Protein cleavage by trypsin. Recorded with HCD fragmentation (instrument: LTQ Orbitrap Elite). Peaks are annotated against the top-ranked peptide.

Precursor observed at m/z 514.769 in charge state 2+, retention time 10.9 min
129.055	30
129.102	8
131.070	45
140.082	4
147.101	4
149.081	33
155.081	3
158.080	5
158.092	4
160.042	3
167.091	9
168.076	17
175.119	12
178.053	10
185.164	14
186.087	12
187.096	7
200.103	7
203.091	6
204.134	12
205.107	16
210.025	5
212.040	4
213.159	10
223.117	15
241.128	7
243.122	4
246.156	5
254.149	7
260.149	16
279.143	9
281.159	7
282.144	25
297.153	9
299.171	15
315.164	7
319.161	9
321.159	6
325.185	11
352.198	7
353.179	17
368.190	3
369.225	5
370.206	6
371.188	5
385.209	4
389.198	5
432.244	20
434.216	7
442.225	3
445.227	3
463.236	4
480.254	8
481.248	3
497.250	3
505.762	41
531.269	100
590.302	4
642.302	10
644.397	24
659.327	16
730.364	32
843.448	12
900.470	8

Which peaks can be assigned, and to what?
175.119	y1+
246.156	y2+
434.216	y4+
531.269	y5+
659.327	y6+
730.364	y7+
843.448	y8+
900.470	y9+
186.087	b2+
299.171	b3+
370.206	b4+
642.302	y6-NH3+
442.225	y9-NH3++
168.076	b2-H2O+
281.159	b3-H2O+
282.144	b3-NH3+
352.198	b4-H2O+
353.179	b4-NH3+
480.254	b5-H2O+
158.092	a2+
505.762	parent-H2O++
155.081	internal-PG
200.103	internal-AQ
297.153	internal-AQP

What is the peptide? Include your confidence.
QGLAQPGMAR (confidence 0.99)

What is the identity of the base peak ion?
The signal at m/z 531.269 is annotated y5+: the last 5 residues (PGMAR), charge 1+.

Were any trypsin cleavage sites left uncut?
No missed cleavages.